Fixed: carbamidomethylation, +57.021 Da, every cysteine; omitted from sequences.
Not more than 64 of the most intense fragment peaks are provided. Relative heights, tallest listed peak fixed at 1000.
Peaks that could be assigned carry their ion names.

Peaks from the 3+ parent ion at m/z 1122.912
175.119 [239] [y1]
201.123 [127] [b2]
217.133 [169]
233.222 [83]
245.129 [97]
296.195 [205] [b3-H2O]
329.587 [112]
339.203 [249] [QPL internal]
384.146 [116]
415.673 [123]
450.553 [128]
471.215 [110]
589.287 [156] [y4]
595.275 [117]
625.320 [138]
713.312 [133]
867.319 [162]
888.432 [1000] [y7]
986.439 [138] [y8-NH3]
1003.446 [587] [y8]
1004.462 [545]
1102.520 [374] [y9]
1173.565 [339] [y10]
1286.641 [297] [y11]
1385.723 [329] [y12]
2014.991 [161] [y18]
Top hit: LSIVGVESGAQPLTNADESIVLAVN(deam)GEIYNHR (0.90)
PTMs: deamidation on N25 | Elemental formula: C146H236N40O51 | Intensity explained: 67% | Bonds covered: 10 of 31 | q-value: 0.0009 | From protein: asparagine synthase (glutamine-hydrolyzing) (MMYC01_203160, A0A175VYN5) | Location: 50-81

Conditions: The sample material stems from Madurella mycetomatis. Experimental condition: strain: MM55; material: mycelia; treatment: iron limitation; time: 7 days; medium: iron-deplete yeast nitrogen base with glucose and glutamine, pH 6.5; extract: SDS lysate, FASP tryptic digest. Protease: trypsin. Recorded with HCD fragmentation (instrument: Q Exactive).